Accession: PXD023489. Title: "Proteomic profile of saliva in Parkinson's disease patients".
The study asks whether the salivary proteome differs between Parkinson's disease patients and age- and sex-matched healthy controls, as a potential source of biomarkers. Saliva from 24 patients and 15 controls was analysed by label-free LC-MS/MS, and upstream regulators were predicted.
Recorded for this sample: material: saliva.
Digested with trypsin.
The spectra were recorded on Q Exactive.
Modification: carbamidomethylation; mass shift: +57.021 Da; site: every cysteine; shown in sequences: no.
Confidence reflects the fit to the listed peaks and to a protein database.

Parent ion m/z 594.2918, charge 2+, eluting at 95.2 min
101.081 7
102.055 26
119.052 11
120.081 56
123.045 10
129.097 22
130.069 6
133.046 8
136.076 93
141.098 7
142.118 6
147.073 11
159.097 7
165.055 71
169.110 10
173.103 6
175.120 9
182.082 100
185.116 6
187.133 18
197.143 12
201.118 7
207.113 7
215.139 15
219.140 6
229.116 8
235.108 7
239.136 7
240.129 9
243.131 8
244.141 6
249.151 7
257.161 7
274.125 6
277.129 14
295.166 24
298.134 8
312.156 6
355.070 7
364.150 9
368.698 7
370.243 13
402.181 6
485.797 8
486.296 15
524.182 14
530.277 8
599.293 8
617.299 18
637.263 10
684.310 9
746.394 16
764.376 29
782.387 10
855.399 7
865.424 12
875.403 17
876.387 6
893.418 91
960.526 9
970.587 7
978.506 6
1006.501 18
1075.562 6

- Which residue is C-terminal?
  Y (tyrosine).

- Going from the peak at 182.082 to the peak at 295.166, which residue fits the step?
  The residue matching the gap of 113.084 is leucine or isoleucine (L/I), residue mass 113.084.

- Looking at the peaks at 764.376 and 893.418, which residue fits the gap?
  Observed difference: 129.042. Matching residue: glutamate (E). Residue mass: 129.043.

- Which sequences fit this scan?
  KQLCSFEIY - almost certain

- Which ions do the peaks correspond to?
  y1+: 182.082
Imm-Y: 136.076
b7+: 893.418
Imm-F: 120.081
b6+: 764.376
Imm-E: 102.055
y2+: 295.166
b5+: 617.299
b8+: 1006.501
b7-H2O+: 875.403
int CSFE: 524.182
b3+: 370.243
a7+: 865.424
int SFE: 364.150
b4+: 530.277
b5-H2O+: 599.293
int SF-CO: 207.113
int SF: 235.108
b2+: 257.161
a8+: 978.506
b7-NH3+: 876.387
int QLC: 402.181